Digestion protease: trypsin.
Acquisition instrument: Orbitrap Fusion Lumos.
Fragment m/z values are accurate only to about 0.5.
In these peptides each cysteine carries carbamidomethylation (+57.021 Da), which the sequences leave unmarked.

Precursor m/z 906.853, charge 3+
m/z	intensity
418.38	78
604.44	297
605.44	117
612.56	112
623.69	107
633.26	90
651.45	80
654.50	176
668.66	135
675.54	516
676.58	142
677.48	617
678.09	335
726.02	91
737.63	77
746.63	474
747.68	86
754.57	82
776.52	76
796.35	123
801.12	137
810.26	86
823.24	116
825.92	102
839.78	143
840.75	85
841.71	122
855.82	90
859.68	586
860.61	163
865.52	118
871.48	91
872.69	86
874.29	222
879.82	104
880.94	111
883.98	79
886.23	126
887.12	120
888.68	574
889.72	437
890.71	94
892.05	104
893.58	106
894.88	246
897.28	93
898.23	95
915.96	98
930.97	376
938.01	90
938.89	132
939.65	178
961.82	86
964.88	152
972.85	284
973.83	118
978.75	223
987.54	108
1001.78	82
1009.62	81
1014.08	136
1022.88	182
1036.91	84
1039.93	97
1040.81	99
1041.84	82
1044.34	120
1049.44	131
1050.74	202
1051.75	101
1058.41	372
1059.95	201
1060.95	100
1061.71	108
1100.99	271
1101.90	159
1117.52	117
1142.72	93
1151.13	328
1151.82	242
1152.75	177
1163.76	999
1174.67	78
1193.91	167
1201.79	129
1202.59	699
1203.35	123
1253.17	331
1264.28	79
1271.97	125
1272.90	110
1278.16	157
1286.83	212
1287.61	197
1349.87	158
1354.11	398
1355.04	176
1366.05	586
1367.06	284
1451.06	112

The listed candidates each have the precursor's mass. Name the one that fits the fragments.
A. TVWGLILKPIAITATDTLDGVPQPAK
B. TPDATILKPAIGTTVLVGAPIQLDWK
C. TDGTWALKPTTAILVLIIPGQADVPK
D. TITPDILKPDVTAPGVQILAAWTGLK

The peptide is TITPDILKPDVTAPGVQILAAWTGLK (D).

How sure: firm
Peak labels: 418.38 is y4 | 604.44 is y5 | 605.44 is y5 iso1 | 675.54 is y6 | 676.58 is y6 iso1 | 677.48 is y13²⁺ | 737.63 is b7-NH3 | 746.63 is y7 | 747.68 is y7 iso1 | 754.57 is b7 | 810.26 is b16²⁺ | 841.71 is y8-H2O | 859.68 is y8 | 860.61 is y8 iso1 | 874.29 is b17²⁺ | 930.97 is b18²⁺ | 961.82 is b9-H2O | 972.85 is y9 | 973.83 is y9 iso1 | 987.54 is b19²⁺ | 1022.88 is b20²⁺ | 1039.93 is y20²⁺ | 1058.41 is b21²⁺ | 1100.99 is y10 | 1101.90 is y10 iso1 | 1151.13 is b22²⁺ | 1193.91 is b11 | 1201.79 is b23²⁺ | 1202.59 is y23²⁺ | 1253.17 is y24²⁺ | 1286.83 is b25²⁺ | 1354.11 is y13 | 1355.04 is y13 iso1 | 1366.05 is b13 | 1367.06 is b13 iso1